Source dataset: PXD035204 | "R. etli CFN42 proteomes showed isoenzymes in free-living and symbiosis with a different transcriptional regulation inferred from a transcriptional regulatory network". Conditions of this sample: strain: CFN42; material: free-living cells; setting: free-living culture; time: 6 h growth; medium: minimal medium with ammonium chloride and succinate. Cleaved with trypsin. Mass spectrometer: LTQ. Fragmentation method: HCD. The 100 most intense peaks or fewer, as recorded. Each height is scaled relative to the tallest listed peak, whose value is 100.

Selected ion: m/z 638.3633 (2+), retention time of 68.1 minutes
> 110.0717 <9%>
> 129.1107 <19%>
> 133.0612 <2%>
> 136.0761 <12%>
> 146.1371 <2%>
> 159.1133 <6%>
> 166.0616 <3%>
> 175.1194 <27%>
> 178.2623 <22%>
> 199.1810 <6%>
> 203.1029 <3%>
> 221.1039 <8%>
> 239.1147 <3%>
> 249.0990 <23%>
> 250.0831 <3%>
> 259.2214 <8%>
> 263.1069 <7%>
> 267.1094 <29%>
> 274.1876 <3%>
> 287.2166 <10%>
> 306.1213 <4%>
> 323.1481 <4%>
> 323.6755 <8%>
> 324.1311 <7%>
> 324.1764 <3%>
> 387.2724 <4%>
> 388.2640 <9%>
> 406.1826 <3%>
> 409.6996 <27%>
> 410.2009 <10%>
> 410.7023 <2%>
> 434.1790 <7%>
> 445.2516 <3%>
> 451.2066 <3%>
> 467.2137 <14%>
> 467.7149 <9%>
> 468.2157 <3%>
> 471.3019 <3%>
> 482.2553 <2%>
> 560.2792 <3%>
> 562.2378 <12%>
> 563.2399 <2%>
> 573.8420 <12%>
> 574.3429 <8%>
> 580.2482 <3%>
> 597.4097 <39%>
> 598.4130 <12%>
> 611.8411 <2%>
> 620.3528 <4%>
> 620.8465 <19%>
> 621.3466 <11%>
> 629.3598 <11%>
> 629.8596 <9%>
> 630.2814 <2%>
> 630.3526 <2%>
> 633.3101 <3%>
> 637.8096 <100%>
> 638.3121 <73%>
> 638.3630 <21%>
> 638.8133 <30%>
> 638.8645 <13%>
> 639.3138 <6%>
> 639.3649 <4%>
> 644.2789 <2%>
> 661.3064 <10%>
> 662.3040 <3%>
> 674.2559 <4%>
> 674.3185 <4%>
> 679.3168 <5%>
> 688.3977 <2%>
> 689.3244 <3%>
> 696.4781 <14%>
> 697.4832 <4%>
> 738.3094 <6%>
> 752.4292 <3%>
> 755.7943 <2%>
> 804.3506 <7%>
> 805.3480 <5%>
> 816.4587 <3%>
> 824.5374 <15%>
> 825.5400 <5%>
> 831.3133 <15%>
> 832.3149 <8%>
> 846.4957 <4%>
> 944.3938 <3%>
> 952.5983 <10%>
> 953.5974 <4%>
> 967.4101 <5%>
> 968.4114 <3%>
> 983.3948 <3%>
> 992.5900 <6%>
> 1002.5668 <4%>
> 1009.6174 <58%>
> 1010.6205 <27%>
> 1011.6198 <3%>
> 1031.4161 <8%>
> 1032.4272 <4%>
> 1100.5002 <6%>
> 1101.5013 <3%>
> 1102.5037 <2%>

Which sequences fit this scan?
EHGQQVPILVR
Estimated confidence: 99%

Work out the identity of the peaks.
110.0717  imm. H
175.1194  y1
239.1147  a2
249.0990  b2-H2O
267.1094  b2
274.1876  y2
306.1213  b3-H2O
323.1481  internal HGQ
324.1311  b3
387.2724  y3
434.1790  b4-H2O
451.2066  internal HGQQ
562.2378  b5-H2O
563.2399  b5-H2O isotope
573.8420  y10++
574.3429  y10++ isotope
580.2482  b5
597.4097  y5
598.4130  y5 isotope
629.3598  precursor-H2O++
629.8596  precursor-H2O++ isotope
638.3630  precursor++
638.8645  precursor++ isotope
639.3649  precursor++ 2nd isotope
661.3064  b6-H2O
662.3040  b6-H2O isotope
679.3168  b6
696.4781  y6
697.4832  y6 isotope
824.5374  y7
825.5400  y7 isotope
952.5983  y8
953.5974  y8 isotope
992.5900  y9-NH3
1009.6174  y9
1010.6205  y9 isotope
1011.6198  y9 2nd isotope

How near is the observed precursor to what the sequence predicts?
theoretical_mz=638.3620; error=+2.0 ppm.

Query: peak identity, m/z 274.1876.
m/z 274.1876 is due to y2, that is, the last 2 residues (VR), charge 1+.